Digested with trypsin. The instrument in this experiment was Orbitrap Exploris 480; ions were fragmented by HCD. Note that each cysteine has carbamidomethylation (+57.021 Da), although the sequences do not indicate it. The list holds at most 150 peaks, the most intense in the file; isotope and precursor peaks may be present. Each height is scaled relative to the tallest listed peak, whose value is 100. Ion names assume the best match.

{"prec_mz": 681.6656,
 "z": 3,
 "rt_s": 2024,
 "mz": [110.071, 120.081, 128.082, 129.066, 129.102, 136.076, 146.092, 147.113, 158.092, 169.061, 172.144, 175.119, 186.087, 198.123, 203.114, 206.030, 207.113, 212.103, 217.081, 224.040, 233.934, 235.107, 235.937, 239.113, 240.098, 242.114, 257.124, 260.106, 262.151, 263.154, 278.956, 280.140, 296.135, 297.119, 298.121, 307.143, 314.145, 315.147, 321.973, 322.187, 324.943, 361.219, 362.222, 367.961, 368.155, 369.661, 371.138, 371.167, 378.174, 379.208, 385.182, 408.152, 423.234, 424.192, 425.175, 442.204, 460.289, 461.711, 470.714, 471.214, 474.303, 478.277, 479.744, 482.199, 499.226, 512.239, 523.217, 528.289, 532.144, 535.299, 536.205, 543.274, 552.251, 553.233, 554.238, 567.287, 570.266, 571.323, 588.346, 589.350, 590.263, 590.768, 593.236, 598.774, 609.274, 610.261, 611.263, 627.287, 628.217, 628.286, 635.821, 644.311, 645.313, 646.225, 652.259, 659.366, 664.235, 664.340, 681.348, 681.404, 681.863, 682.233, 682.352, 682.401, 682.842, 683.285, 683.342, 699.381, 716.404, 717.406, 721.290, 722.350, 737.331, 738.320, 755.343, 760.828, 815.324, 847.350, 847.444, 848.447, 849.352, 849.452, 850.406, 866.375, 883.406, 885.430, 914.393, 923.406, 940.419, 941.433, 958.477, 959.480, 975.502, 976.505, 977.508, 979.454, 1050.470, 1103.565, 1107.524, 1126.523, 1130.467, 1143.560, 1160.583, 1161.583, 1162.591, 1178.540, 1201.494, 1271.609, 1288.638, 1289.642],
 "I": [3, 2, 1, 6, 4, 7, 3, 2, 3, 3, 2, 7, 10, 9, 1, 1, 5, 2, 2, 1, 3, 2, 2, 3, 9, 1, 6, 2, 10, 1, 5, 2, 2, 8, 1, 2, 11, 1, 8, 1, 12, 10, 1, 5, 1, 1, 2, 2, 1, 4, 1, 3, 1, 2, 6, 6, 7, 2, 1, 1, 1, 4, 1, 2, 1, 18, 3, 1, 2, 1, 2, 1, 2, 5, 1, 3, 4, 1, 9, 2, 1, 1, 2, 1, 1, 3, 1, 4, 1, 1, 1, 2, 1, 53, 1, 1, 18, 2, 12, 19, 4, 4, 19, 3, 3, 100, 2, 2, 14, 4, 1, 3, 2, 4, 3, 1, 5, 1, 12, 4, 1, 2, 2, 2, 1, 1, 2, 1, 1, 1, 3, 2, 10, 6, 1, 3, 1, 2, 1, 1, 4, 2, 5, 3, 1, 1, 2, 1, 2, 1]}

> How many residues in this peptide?
18 residues long.

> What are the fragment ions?
158.09 y1-NH3 | 175.12 y1 | 239.11 b2-H2O | 240.10 b2-NH3 | 257.12 b2 | 262.15 y2 | 263.15 y2 isotope | 296.14 b3-H2O | 297.12 b3-NH3 | 298.12 b3-NH3 isotope | 314.15 b3 | 315.15 b3 isotope | 361.22 y3 | 362.22 y3 isotope | 371.17 int. GQQG | 424.19 b4-H2O | 425.18 b4-NH3 | 442.20 b4 | 460.29 y4 | 479.74 y8-NH3^2+ | 543.27 y9-H2O^2+ | 552.25 b5-H2O | 553.23 b5-NH3 | 554.24 b5-NH3 isotope | 570.27 b5 | 571.32 y5-NH3 | 588.35 y5 | 589.35 y5 isotope | 609.27 b6-H2O | 610.26 b6-NH3 | 611.26 b6-NH3 isotope | 627.29 b6 | 628.29 b6 isotope | 635.82 y11-H2O^2+ | 699.38 y6-NH3 | 716.40 y6 | 717.41 y6 isotope | 737.33 b7-H2O | 738.32 b7-NH3 | 755.34 b7 | 847.44 y7 | 848.45 y7 isotope | 849.45 y7 2nd isotope | 866.38 b8-NH3 | 883.41 b8 | 940.42 b9 | 958.48 y8-NH3 | 959.48 y8-NH3 isotope | 975.50 y8 | 976.51 y8 isotope | 977.51 y8 2nd isotope | 1050.47 b10-H2O | 1103.57 y9 | 1143.56 y10-NH3 | 1160.58 y10 | 1161.58 y10 isotope | 1162.59 y10 2nd isotope | 1271.61 y11-NH3 | 1288.64 y11 | 1289.64 y11 isotope

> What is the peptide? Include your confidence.
QQGQQGQQGQQMQQVVSR (high)

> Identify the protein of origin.
(rape) hypothetical protein (DARMORV10_A01P18340.1, A0A816XSA4, Brassica napus), residues 133 to 150.

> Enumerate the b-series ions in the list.
b2, b3, b4, b5, b6, b7, b8 and b9.

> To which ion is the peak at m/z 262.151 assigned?
m/z 262.151, ion y2, the last 2 residues (SR), charge 1+.